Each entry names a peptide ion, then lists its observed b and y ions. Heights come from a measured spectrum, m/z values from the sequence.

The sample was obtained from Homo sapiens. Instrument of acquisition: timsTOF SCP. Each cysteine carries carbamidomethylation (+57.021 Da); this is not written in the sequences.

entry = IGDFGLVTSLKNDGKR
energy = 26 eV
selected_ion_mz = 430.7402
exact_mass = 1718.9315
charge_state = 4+
|Peak m/z|Int.|Ion|
|:---|:---|:---|
|286.140|28|b_3|
|295.156|49|y_5^2|
|360.235|77|y_3|
|415.746|52|y_7^2|
|459.262|52|y_8^2|
|475.262|46|y_4|
|490.230|21|b_5|
|509.786|82|y_9^2|
|559.320|83|y_10^2|
|589.305|89|y_5|
|603.314|20|b_6|
|644.373|42|y_12^2|
|702.382|16|b_7|
|717.400|100|y_6|
|830.484|30|y_7|
|917.516|7|y_8|
|1018.564|23|y_9|

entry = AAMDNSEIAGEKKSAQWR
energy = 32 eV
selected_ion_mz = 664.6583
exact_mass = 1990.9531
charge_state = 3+
|Peak m/z|Int.|Ion|
|:---|:---|:---|
|274.122|37|b_3|
|452.262|51|y_7^2|
|545.294|100|y_9^2|
|560.294|14|y_4|
|580.812|45|y_10^2|
|637.354|48|y_11^2|
|647.326|12|y_5|
|701.875|30|y_12^2|
|719.266|14|b_7|
|745.392|34|y_13^2|
|775.421|28|y_6|
|802.413|29|y_14^2|
|859.926|72|y_15^2|
|903.516|19|y_7|
|925.447|12|y_16^2|
|1089.580|15|y_9|
|1160.617|15|y_10|

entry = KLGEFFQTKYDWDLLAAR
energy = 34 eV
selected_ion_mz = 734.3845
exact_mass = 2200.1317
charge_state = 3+
|Peak m/z|Int.|Ion|
|:---|:---|:---|
|317.193|75|y_3|
|430.277|92|y_4|
|476.250|72|b_8^2|
|480.251|73|y_8^2|
|543.361|62|y_5|
|575.319|53|b_5|
|621.830|100|b_10^2|
|625.830|51|y_10^2|
|658.388|57|y_6|
|679.343|68|b_11^2|
|722.387|32|b_6|
|813.917|59|y_13^2|
|829.896|57|b_13^2|
|844.468|56|y_7|
|850.446|9|b_7|
|951.493|45|b_8|
|959.495|75|y_8|
|1037.026|57|y_17^2|
|1122.558|14|y_9|

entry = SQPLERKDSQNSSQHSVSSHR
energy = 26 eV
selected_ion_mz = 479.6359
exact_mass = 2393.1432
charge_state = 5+
|Peak m/z|Int.|Ion|
|:---|:---|:---|
|216.098|73|b_2|
|312.178|17|y_2|
|399.210|21|y_3|
|405.204|99|y_7^2|
|469.234|100|y_8^2|
|477.754|33|b_8^2|
|486.242|46|y_4|
|555.277|62|b_5|
|585.299|42|b_10^2|
|585.310|38|y_5|
|613.287|44|y_11^2|
|672.342|63|y_6|
|677.316|19|y_12^2|
|809.401|37|y_7|
|954.500|20|b_8|

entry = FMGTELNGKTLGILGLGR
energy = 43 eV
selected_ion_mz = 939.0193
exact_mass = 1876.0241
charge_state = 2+
|Peak m/z|Int.|Ion|
|:---|:---|:---|
|279.116|100|b_2|
|345.224|53|y_3|
|402.246|69|y_4|
|437.185|77|b_4|
|515.330|59|y_5|
|566.228|54|b_5|
|628.414|53|y_6|
|679.312|55|b_6|
|685.436|67|y_7|
|798.520|89|y_8|
|899.567|40|y_9|
|978.471|71|b_9|
|1027.662|80|y_10|

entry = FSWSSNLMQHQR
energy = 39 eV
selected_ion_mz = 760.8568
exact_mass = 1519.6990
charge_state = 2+
|Peak m/z|Int.|Ion|
|:---|:---|:---|
|303.178|44|y_2|
|421.187|60|b_3|
|440.236|100|y_3|
|508.219|36|b_4|
|568.295|46|y_4|
|595.251|21|b_5|
|699.336|56|y_5|
|709.294|61|b_6|
|812.420|23|y_6|
|822.378|51|b_7|
|926.463|56|y_7|
|1013.495|27|y_8|
|1081.477|45|b_9|
|1100.527|50|y_9|
|1286.606|30|y_10|

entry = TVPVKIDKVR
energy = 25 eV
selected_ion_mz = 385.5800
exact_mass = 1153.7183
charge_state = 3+
|Peak m/z|Int.|Ion|
|:---|:---|:---|
|274.187|24|y_2|
|315.700|81|y_5^2|
|379.748|73|y_6^2|
|402.282|98|y_3|
|429.282|62|y_7^2|
|477.808|68|y_8^2|
|517.309|55|y_4|
|630.393|88|y_5|
|758.488|100|y_6|
|857.557|37|y_7|

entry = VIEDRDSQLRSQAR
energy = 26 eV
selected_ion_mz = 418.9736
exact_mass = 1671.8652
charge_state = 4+
|Peak m/z|Int.|Ion|
|:---|:---|:---|
|246.156|100|y_2|
|374.215|82|y_3|
|408.198|19|b_7^2|
|429.749|32|y_7^2|
|461.247|55|y_4|
|473.265|52|y_8^2|
|530.778|35|y_9^2|
|617.348|22|y_5|
|945.522|11|y_8|

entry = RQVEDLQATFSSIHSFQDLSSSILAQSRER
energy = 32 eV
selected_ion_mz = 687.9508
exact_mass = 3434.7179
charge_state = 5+
|Peak m/z|Int.|Ion|
|:---|:---|:---|
|257.143|27|b_4^2|
|371.198|28|b_6^2|
|384.235|14|b_3|
|435.227|27|b_7^2|
|470.746|3|b_8^2|
|513.278|14|b_4|
|521.270|19|b_9^2|
|530.299|25|y_9^2|
|547.295|20|y_4|
|573.815|19|y_10^2|
|617.331|17|y_11^2|
|628.305|100|b_5|
|673.873|32|y_12^2|
|675.353|14|y_5|
|731.386|17|y_13^2|
|741.389|36|b_6|
|746.390|9|y_6|
|850.424|23|b_15^2|
|869.448|22|b_7|
|912.466|16|y_16^2|
|940.485|7|b_8|
|980.995|37|y_17^2|

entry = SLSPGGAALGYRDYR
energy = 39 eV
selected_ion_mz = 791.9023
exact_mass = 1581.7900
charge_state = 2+
|Peak m/z|Int.|Ion|
|:---|:---|:---|
|338.182|100|y_2|
|385.208|33|b_4|
|453.209|21|y_3|
|609.310|40|y_4|
|641.325|27|b_8|
|1245.622|25|b_13|
|1382.681|22|y_13|

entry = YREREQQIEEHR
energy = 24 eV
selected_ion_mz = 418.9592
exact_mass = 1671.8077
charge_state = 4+
|Peak m/z|Int.|Ion|
|:---|:---|:---|
|312.178|67|y_2|
|367.683|90|b_5^2|
|431.712|82|b_6^2|
|441.220|79|y_3|
|495.741|100|b_7^2|
|552.283|98|b_8^2|
|570.263|80|y_4|